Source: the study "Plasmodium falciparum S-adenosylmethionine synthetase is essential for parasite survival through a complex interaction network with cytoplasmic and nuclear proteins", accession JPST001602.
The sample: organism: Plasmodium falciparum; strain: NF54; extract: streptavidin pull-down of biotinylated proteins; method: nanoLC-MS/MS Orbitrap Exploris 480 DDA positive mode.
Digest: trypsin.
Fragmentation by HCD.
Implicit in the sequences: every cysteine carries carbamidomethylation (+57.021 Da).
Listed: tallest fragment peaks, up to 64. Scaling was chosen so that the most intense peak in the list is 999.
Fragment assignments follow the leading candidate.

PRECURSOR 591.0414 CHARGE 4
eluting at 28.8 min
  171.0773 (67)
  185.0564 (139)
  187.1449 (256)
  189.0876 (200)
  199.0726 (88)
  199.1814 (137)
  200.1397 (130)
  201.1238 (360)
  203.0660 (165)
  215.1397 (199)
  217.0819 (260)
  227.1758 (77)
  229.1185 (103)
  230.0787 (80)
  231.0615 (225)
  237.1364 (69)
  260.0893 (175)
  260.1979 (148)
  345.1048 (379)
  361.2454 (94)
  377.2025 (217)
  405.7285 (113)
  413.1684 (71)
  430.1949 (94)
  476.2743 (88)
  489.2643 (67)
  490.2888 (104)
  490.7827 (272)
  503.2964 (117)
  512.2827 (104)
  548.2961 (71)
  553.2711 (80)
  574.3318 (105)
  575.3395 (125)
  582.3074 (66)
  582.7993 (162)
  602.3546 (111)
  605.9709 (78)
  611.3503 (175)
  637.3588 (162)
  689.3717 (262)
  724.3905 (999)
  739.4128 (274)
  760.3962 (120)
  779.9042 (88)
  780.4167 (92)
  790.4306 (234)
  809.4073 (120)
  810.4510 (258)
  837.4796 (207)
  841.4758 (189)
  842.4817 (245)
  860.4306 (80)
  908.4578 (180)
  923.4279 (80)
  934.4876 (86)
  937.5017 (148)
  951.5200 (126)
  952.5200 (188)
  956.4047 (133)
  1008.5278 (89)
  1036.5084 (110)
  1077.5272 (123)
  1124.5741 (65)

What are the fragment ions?
187.1449 = a2, 790.4306 = y7, 215.1397 = b2, 908.4578 = y15(2+), 937.5017 = y8, 260.1979 = y2, 575.3395 = y5, 809.4073 = y13(2+), 361.2454 = y3, 476.2743 = y4, 553.2711 = b10-H2O(2+), 605.9709 = y15(3+)

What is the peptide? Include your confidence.
ITDTDPTHNKDWFTNVDTIK
How sure: near certain, 99%
Other contenders: nothing close

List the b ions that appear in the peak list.
b2.

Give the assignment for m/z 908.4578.
At m/z 908.4578 the ion is y15(2+), which denotes the last 15 residues (PTHNKDWFTNVDTIK), charge 2+.

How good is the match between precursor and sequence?
Theoretical m/z 591.0394; mass error +3.4 ppm.